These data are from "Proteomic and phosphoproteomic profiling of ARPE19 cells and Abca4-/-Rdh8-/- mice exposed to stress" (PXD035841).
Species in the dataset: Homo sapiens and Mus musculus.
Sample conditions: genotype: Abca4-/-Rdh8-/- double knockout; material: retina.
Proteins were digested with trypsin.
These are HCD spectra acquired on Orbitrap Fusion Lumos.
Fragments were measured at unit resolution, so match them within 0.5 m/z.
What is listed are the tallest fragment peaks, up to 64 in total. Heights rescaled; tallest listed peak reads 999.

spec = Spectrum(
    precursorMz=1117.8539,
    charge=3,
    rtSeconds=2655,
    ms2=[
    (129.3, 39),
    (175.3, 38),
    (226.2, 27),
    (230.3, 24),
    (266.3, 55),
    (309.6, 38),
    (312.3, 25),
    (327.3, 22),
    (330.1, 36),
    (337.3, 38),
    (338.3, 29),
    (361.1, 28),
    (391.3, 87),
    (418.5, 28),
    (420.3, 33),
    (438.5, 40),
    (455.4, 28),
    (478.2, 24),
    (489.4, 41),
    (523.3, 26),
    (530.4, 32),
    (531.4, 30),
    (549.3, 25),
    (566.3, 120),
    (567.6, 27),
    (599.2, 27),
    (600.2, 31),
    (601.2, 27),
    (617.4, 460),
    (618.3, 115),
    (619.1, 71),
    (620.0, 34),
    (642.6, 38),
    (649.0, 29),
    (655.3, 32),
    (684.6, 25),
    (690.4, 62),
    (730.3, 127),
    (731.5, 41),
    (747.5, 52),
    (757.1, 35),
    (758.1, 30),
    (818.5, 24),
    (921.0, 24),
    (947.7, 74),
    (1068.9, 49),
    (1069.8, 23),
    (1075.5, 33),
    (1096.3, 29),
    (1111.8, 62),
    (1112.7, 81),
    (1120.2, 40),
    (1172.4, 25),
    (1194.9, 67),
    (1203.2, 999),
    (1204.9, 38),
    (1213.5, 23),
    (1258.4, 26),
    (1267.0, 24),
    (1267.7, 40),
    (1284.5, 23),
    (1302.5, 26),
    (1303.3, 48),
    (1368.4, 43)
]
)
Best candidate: KC[+57.0215]EAEEAEPPAATQPQTSETQISHLPESER picked at isotope +1
Certainty: very low
Other possibilities: KC[+57.0215]EAEEAEPPAATQPQ[+0.9840]TSETQISHLPESER - very low; KC[+57.0215]EAEEAEPPAATQ[+0.9840]PQTSETQISHLPESER - very low
Observed mass: 3350.540 Da (M+1 peak)
Matched peaks under the best match:
  617.4 y5
  730.3 b6-NH3 or y6
  391.3 y3
  747.5 b6
  489.4 b4
  175.3 y1
  649.0 y11++
  818.5 b7